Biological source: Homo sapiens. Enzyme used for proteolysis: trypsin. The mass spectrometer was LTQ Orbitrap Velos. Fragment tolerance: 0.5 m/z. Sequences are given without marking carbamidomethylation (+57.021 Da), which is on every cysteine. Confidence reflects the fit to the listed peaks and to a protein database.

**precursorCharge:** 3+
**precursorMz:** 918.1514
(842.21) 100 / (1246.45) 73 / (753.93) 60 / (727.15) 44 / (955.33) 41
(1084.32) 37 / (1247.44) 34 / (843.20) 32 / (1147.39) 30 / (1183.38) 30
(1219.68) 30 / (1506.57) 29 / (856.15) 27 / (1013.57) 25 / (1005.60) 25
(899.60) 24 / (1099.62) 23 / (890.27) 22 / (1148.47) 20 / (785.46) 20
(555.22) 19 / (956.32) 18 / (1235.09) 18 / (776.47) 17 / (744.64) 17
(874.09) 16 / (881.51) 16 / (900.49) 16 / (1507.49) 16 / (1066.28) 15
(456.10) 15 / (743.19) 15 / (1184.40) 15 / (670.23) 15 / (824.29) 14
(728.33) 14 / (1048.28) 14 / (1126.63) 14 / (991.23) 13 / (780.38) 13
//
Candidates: unidentified
Precursor neutral mass: 2751.432 Da